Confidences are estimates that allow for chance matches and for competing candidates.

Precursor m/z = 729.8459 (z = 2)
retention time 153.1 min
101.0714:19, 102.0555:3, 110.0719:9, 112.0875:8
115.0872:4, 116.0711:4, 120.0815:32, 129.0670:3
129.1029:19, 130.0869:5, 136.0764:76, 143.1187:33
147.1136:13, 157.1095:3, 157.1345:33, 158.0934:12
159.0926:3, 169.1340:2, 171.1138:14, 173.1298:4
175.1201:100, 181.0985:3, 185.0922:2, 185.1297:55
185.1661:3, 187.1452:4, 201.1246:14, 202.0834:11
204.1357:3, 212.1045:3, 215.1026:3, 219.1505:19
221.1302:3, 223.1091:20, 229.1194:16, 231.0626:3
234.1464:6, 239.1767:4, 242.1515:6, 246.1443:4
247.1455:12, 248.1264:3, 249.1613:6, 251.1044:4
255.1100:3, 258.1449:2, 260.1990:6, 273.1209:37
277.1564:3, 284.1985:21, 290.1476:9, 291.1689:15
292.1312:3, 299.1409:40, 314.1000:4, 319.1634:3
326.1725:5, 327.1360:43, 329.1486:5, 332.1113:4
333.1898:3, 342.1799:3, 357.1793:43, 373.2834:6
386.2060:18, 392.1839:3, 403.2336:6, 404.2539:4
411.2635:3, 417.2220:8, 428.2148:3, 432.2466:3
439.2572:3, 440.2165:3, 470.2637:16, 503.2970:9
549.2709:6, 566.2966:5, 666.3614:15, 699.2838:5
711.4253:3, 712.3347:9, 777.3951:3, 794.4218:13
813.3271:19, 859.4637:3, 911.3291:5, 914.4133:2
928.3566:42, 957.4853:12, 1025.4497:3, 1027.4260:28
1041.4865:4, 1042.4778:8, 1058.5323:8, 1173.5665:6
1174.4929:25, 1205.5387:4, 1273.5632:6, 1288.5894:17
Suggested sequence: AVDDTYQYGLSAR (0.99)
Modifications: none; Theoretical neutral mass: 1457.6787 Da; Error: -1.0 ppm; Intensity explained: 30%; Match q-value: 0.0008; Precursor neutral mass: 1457.677 Da
What each peak is:
- 175.1201: y1+
- 136.0764: imm(Y)
- 143.1187: a2+
- 101.0714: imm(Q)
- 1288.5894: y11+
- 666.3614: y6+
- 171.1138: b2+
- 794.4218: y7+
- 158.0934: y1-NH3+
- 957.4853: y8+
- 503.2970: y5+
- 1058.5323: y9+
- 112.0875: imm(R-NH3)
- 1173.5665: y10+
- 332.1113: int. DDT
- 314.1000: int. DDT-H2O
- 333.1898: y3+
- 777.3951: y7-NH3+
- 157.1095: y1-H2O+
- 258.1449: a3+

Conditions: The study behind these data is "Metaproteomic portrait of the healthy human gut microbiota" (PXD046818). The sample: organism: human gut metagenome; material: feces; clinical group: healthy. The protease here was trypsin. Data were collected with HCD fragmentation on orbitrap.